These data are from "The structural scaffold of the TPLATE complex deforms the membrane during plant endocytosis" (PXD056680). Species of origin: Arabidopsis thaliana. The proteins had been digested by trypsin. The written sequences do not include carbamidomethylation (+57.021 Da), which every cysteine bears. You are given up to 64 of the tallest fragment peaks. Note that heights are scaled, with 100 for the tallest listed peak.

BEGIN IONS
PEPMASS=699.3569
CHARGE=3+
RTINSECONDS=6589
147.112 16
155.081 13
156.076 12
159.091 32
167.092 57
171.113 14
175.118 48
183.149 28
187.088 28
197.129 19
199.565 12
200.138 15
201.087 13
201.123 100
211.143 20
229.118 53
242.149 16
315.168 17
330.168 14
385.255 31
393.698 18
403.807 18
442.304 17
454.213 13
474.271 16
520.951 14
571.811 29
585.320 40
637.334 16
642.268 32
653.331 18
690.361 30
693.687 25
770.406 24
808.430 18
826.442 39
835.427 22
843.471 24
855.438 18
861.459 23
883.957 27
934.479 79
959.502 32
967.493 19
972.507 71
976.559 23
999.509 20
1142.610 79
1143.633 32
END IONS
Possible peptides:
* VETDID[-18.0106]WLGIEESNKPIR: 0.35
Precursor neutral mass: 2095.049 Da
What each peak is: 175.118: y1 +R; 385.255: y3 +PI; 843.471: y7; 972.507: y8 +E; 1142.610: y10 +GI; 571.811: y10 2+; 826.442: y14 2+; 883.957: y15 2+ +D; 934.479: y16 2+ +T; 229.118: b2 +VE; 330.168: b3 +T; 201.123: a2; 693.687: precursor-NH3 3+; 171.113: internal LG; 183.149: internal PI-CO; 211.143: internal PI; 159.091: imm(W)